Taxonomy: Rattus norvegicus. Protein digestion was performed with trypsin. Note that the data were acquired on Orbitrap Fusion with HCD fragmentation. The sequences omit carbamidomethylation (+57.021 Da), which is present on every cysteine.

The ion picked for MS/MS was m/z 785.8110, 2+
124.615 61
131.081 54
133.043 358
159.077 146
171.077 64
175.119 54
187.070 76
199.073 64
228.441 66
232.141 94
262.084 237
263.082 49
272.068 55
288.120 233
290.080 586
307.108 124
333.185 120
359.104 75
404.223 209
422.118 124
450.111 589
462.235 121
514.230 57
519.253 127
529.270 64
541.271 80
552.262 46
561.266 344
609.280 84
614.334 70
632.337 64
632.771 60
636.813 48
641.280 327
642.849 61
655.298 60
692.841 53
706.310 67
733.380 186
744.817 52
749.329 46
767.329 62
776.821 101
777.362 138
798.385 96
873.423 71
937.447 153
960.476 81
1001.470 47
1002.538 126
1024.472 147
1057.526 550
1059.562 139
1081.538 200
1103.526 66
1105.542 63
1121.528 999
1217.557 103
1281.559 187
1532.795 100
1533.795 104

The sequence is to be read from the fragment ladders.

Converting the precursor at m/z 785.8110 (2+) to neutral mass gives 1569.607 Da.

y series, read from the C-terminus, beginning at water plus a proton (19.018):
y1 175.119: +156.101 = R
y2 232.141: +57.022 = G
y3 333.185: +101.044 = T
y4 404.223: +71.038 = A
y5 519.253: +115.030 = D
y6 632.337: +113.084 = L/I
y7 733.380: +101.043 = T
y9 937.447: +204.067 = perhaps G + M(+15.99) (order unknown)
y10 1024.472: +87.025 = S
y11 1121.528: +97.056 = P
y12 1281.559: +160.031 = C(+57.02)
From the last y ion to the whole peptide (MH+): 289.06 = perhaps C(+57.02) + E (order unknown)

Beginning at a proton (1.007), read the b ions from the N-terminus:
b2 290.080: +289.073 = perhaps C(+57.02) + E (order unknown)
b3 450.111: +160.031 = C(+57.02)

Result: [gap 289.073]CPS[gap 204.067]TLDATGR, incomplete where a mass is shown. Read L as L or I.

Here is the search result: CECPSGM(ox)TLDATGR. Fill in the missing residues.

289.073 = C(cam)E (calculated 289.073)
204.067 = GM(ox) (calculated 204.057)
Peptide mass: 1569.622 Da (calculated).

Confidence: fairly high, 90%
Identified fragments: internal TG-CO at 131.081; a1 at 133.043; internal TG at 159.077; y1 at 175.119; internal DA at 187.070; y2 at 232.141; a2 at 262.084; b2-H2O at 272.068; internal DAT at 288.120; b2 at 290.080; y3 at 333.185; y4 at 404.223; a3 at 422.118; b3 at 450.111; y5 at 519.253; y11-CH4SO 2+ at 529.270; y11-H2O 2+ at 552.262; y11 2+ at 561.266; y12-CH4SO 2+ at 609.280; y6-H2O at 614.334; y6 at 632.337; y12-NH3 2+ at 632.771; y12 2+ at 641.280; y7 at 733.380; parent-H2O 2+ at 776.821; y9 at 937.447; y10-CH4SO at 960.476; y10 at 1024.472; y11-CH4SO at 1057.526; y11-H2O at 1103.526; y11 at 1121.528; y12-CH4SO at 1217.557; y12 at 1281.559